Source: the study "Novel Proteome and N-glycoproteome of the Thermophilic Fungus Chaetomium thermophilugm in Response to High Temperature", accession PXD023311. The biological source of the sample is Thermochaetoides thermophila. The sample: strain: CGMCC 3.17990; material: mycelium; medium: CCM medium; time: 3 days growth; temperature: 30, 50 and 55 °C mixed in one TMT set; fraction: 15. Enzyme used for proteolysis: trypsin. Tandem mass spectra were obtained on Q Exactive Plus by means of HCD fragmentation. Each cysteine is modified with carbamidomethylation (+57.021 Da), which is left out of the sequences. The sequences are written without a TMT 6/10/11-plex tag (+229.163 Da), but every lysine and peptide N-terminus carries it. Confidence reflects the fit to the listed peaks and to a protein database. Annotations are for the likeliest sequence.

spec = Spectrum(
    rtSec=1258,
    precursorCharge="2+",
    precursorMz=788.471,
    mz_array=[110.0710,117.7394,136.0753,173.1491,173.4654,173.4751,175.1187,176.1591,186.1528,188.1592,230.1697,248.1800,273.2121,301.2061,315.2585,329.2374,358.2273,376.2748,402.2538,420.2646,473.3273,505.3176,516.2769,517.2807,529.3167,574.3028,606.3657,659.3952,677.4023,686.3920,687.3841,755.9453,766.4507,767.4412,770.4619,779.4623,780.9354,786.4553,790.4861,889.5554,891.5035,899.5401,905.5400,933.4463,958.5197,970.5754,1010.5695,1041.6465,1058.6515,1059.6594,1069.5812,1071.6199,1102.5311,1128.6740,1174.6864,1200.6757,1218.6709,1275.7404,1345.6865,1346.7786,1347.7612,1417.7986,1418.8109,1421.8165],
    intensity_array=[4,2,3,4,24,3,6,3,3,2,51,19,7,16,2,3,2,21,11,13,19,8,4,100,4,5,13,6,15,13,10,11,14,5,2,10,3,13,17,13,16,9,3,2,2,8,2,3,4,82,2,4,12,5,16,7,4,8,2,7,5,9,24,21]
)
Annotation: 230.1697 (cleaved tag); 273.2121 (a1); 301.2061 (b1); 376.2748 (y1); 402.2538 (b2); 505.3176 (y2); 517.2807 (b3); 574.3028 (b4); 606.3657 (y3); 659.3952 (y4-H2O); 677.4023 (y4); 687.3841 (b5); 779.4623 (precursor-H2O^2+); 786.4553 (b6); 790.4861 (y5); 889.5554 (y6); 899.5401 (b7); 970.5754 (b8); 1041.6465 (y8-H2O); 1059.6594 (y8); 1071.6199 (b9); 1174.6864 (y9); 1200.6757 (b10); 1275.7404 (y10)
Possible identities:
#1 ATN[+0.9840]GIVLATEK (prob. 0.99)
Elemental formula: C64[13C]8H124N14[15N]2O22
Matched intensity: 61%
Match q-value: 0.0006
Source protein: Proteasome subunit alpha type (CTHT_0013890, G0S1K1)
Species: Chaetomium thermophilum
Order not fixed by the main ion series: none